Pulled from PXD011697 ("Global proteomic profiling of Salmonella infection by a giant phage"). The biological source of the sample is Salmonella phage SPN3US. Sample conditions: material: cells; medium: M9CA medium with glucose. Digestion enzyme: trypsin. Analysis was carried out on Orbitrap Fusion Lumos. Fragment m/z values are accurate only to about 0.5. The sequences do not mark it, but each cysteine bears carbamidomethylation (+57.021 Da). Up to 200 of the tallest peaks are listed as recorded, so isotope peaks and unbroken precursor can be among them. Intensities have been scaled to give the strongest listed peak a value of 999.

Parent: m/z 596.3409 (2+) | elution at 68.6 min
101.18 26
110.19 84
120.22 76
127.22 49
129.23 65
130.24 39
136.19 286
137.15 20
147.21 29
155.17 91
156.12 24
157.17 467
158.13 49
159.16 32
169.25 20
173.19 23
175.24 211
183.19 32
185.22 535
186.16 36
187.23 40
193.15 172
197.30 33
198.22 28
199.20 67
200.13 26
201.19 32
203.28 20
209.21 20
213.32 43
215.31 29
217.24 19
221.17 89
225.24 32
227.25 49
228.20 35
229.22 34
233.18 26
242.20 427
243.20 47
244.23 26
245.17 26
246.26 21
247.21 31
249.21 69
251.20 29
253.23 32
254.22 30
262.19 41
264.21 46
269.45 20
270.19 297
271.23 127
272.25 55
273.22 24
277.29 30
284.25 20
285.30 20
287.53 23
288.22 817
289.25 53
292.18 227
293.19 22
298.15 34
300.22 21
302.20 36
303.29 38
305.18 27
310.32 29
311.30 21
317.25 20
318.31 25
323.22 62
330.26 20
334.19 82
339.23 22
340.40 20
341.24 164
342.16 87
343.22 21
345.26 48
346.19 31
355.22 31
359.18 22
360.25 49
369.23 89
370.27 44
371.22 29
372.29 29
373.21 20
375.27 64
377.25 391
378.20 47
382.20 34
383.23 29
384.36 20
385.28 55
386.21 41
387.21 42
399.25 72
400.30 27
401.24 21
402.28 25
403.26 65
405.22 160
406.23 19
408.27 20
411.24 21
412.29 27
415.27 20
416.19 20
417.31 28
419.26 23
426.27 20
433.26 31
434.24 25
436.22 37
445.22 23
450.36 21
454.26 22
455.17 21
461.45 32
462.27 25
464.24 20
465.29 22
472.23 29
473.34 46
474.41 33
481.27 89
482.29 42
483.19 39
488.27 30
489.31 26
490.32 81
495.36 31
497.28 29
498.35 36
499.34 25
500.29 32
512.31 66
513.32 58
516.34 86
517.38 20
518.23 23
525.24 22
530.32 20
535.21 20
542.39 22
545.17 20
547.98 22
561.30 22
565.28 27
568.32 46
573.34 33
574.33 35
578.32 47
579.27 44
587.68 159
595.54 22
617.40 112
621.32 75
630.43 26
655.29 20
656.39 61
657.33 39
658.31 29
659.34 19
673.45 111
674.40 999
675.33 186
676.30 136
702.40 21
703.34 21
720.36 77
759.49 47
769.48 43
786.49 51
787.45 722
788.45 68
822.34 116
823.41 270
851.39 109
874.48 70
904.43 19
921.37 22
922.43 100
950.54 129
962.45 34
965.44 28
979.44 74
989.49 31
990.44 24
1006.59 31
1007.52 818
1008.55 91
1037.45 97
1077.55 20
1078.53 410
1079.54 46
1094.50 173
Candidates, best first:
* IAGYLGTLN(+0.98)LR (high)
Chemical formula: C54H90N14O16 | Calculated mass: 1190.6659 Da | Mass error: +1.1 ppm | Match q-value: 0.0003 | Precursor neutral mass: 1190.667 Da | Order not shown by the fragments: none
Annotated peaks: 136.19 imm. Y, 157.17 a(2), 175.24 y(1), 185.22 b(2), 242.20 b(3), 270.19 y(2)-H2O, 288.22 y(2), 377.25 a(4), 387.21 b(4)-H2O, 403.26 y(3), 405.22 b(4), 406.23 b(4) isotope, 490.32 a(5), 500.29 b(5)-H2O, 516.34 y(4), 517.38 y(4) isotope, 518.23 b(5), 587.68 precursor-H2O 2+, 617.40 y(5), 656.39 y(6)-H2O, 674.40 y(6), 675.33 y(6) isotope, 769.48 y(7)-H2O, 787.45 y(7), 788.45 y(7) isotope, 950.54 y(8), 1007.52 y(9), 1008.55 y(9) isotope, 1078.53 y(10), 1079.54 y(10) isotope